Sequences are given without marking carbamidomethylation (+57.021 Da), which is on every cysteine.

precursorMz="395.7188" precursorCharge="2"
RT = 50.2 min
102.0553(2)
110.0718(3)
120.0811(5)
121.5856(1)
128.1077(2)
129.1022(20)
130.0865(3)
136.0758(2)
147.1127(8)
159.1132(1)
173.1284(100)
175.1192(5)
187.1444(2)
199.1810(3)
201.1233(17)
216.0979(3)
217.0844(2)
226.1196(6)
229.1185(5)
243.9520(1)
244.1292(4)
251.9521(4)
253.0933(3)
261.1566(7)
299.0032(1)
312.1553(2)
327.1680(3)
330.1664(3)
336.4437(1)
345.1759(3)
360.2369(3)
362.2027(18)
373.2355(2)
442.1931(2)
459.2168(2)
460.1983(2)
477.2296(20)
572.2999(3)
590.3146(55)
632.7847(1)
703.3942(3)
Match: SLLDTNK
Conf.: almost certain, 99%
Modifications: none
Mass error: -0.2 ppm
Matched intensity: 83%
Protein match: N-acyl-phosphatidylethanolamine-hydrolyzing phospholipase D, mitochondrial (FMP30, Q02883)
Residues: 337-343
Observed mass: 789.423 Da
Ion assignments:
129.10  y1-18
130.09  y1-17
147.11  y1
173.13  a2
201.12  b2
216.10  int TN
229.12  int LD
244.13  y2-17
261.16  y2
312.16  int LDT-18
330.17  int LDT
345.18  y3-17
362.20  y3
459.22  y4-18
460.20  y4-17
477.23  y4
572.30  y5-18
590.31  y5
703.39  y6

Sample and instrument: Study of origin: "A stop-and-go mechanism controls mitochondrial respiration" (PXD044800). Organism(s): Saccharomyces cerevisiae. Conditions of this sample: material: mitochondria. Proteolysis was carried out with trypsin. The instrument was Orbitrap Exploris 480.